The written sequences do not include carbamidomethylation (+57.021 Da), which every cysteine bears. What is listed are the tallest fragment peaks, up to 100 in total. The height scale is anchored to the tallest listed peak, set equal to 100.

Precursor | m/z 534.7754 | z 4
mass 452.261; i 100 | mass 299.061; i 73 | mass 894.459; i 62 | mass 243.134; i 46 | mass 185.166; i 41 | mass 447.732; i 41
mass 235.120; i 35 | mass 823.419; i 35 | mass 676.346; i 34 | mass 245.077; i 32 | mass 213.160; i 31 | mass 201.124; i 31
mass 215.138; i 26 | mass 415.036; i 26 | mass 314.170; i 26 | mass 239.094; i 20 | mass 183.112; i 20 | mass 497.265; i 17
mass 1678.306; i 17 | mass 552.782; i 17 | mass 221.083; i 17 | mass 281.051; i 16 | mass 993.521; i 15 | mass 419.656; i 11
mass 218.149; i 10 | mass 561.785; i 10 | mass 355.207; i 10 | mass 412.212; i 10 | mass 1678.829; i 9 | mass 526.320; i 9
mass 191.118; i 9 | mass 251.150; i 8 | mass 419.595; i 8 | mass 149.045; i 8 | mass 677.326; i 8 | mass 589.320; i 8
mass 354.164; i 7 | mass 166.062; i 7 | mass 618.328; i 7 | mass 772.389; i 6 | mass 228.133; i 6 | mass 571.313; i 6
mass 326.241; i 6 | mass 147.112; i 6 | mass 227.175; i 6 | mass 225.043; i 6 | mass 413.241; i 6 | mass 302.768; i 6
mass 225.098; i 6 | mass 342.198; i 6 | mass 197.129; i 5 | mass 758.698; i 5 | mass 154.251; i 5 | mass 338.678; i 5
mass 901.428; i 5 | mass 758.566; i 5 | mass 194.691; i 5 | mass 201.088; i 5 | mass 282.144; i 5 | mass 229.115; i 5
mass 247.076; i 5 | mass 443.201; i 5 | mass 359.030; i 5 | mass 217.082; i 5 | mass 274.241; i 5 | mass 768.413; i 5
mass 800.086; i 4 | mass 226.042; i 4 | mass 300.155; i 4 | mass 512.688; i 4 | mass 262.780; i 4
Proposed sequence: VLLEAMDELEVAFSHPHAK (confident, 99%)
Chemical formula: C96H150N24O29S
Calculated mass: 2135.0721 Da
Matched intensity: 67%
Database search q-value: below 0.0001
Source protein: Acetyl-CoA carboxylase, isoform A (Acc, A1Z784)
Precursor neutral mass: 2135.072 Da
What each peak is:
| m/z | ion |
|---|---|
| 147.112 | y1 |
| 185.166 | a2 |
| 201.088 | int EA |
| 201.124 | y2-NH3 |
| 213.160 | b2 |
| 215.138 | int LE-CO |
| 217.082 | int DE-CO |
| 218.149 | y2 |
| 225.098 | int SH |
| 227.175 | int LL |
| 229.115 | int EV |
| 235.120 | int HP |
| 243.134 | int LE |
| 245.077 | int DE |
| 282.144 | int EVA-H2O |
| 300.155 | int EVA |
| 314.170 | int LEA |
| 326.241 | b3 |
| 338.678 | y6^2 |
| 355.207 | y3 |
| 412.212 | y7^2 |
| 443.201 | int AFSH |
| 447.732 | y8^2 |
| 452.261 | y4 |
| 497.265 | y9^2 |
| 526.320 | b5 |
| 552.782 | y10-H2O^2 |
| 561.785 | y10^2 |
| 589.320 | y5 |
| 618.328 | y11^2 |
| 676.346 | y6 |
| 772.389 | b7 |
| 823.419 | y7 |
| 894.459 | y8 |
| 901.428 | b8 |
| 993.521 | y9 |

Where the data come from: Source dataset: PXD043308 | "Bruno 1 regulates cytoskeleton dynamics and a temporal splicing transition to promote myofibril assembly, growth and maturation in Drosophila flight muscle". Biological source: Drosophila melanogaster. For digestion, trypsin was used. Run on Q Exactive HF, fragmented with HCD.